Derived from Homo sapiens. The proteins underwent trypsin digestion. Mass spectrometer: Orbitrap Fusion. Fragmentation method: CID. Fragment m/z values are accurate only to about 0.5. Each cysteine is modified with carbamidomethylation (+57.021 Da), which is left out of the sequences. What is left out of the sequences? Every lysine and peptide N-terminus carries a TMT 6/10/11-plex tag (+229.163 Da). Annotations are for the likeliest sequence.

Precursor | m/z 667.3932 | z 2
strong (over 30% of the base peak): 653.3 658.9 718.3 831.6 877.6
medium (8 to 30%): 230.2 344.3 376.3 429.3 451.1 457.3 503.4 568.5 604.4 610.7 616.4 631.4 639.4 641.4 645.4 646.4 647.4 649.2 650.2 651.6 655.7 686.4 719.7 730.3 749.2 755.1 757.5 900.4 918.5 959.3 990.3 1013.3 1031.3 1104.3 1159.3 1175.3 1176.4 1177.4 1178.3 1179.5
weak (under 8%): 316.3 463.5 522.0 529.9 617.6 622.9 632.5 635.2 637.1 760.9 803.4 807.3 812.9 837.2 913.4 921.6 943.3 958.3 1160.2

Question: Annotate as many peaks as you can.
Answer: {"y4": 503.4, "y5 +I": 616.4, "y6 +N": 730.3, "y7 +F": 877.6, "y8 +I": 990.3, "b1 +N": 344.3, "b2 +I": 457.3, "b3 +F": 604.4, "b4 +N": 718.3, "b5 +I": 831.6, "b6 +S": 918.5, "b6-H2O": 900.4, "a1": 316.3, "a2": 429.3}

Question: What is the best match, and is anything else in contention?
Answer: NIFNISLQR
Estimated confidence: high

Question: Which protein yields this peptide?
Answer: Arylamine N-acetyltransferase 1 (NAT1, P18440), residues 269 to 277.

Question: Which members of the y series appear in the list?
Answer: y4, y5, y6, y7 and y8.

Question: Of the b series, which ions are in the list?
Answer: b1, b2, b3, b4, b5 and b6.